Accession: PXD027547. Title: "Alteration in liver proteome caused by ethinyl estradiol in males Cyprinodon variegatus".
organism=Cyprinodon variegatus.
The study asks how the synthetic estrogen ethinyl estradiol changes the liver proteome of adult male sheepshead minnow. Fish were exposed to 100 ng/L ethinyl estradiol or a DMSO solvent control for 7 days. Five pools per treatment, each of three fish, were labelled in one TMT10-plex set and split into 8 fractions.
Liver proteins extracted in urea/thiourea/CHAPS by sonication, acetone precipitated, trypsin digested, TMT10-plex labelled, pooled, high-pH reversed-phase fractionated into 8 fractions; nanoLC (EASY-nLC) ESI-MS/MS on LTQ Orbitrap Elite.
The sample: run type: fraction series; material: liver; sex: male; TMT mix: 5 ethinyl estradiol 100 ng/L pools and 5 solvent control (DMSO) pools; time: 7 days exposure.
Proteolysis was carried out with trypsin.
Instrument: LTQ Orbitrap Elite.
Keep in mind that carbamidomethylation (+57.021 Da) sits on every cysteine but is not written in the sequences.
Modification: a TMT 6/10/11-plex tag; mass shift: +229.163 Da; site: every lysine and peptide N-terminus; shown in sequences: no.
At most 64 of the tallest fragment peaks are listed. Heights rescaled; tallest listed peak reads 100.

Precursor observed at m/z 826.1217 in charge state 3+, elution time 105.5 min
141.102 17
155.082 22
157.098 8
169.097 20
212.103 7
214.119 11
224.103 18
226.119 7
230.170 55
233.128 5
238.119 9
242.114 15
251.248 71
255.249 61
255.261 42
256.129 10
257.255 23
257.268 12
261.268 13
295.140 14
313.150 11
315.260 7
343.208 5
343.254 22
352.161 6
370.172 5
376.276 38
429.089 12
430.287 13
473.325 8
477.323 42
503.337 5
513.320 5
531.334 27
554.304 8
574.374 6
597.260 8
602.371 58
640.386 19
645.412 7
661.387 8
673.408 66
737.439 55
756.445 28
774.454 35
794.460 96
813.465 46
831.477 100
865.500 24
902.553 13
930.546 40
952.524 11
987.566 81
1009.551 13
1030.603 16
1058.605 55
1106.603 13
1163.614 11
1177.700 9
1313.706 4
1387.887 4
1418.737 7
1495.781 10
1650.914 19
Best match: LSTAATGVGAPASGPGSAGPYTK
Confidence: 0.99
Next best: none in contention
Mods: only the fixed ones; Chemical formula: C103[13C]8H180N26[15N]2O35; Error: +2.3 ppm; Matched intensity: 77%; Bond coverage: 19 of 22; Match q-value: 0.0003; Organism: Cyprinodon variegatus; Precursor neutral mass: 2475.343 Da; Residues whose order the peaks leave open: P11-G14
Assigned peaks:
141.102: int AP-CO
155.082: int GP
157.098: int GV
169.097: int AP
212.103: int GPG
214.119: int GVG
224.103: int SGP-H2O
226.119: int GAP
230.170: intact tag
238.119: int PAS-H2O
242.114: int SGP
256.129: int PAS
313.150: int PASG
315.260: a1
343.254: b1
370.172: int PGSAG
376.276: y1
430.287: b2
477.323: y2
503.337: a3
513.320: b3-H2O
531.334: b3
574.374: a4
602.371: b4
640.386: y3
645.412: a5
673.408: b5
737.439: y4
756.445: b6-H2O
774.454: b6
794.460: y5
813.465: b7-H2O
831.477: b7
865.500: y6
902.553: a8
930.546: b8
952.524: y7
987.566: b9
1009.551: y8
1030.603: a10
1058.605: b10
1106.603: y9
1418.737: y13